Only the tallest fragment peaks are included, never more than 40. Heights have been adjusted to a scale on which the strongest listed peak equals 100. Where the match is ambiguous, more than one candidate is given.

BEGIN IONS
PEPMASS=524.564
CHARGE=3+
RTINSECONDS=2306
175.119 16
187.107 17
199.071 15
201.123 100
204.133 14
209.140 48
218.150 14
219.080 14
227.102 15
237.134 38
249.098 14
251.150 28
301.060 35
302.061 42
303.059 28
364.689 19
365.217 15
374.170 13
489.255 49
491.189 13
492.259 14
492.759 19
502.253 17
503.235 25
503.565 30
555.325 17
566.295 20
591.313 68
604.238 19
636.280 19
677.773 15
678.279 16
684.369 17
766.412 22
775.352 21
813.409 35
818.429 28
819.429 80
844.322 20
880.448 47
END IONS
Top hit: HVM[Oxidation]EDSEHPEFAK
Confidence: high
Modifications: oxidation on M3
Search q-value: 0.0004
Protein: 3-isopropylmalate dehydratase small subunit (leuD, O67399)
Neutral mass: 1570.670 Da
Fragment ions: 201.123 (y_2-17) | 591.313 (y_5) | 209.140 (a_2) | 237.134 (b_2) | 503.565 (precursor-64^3 M+1) | 503.235 (precursor-64^3) | 364.689 (y_6^2) | 604.238 (b_10^2) | 678.279 (b_11^2 M+1) | 677.773 (b_11^2) | 365.217 (y_3) | 218.150 (y_2) | 491.189 (b_8^2) | 374.170 (int. PEF)

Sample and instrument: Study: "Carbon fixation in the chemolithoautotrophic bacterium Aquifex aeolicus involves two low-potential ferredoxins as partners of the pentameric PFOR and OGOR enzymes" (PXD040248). Taxonomy: Aquifex aeolicus. Protein digestion was performed with trypsin. Fragmentation: HCD; instrument: Q Exactive.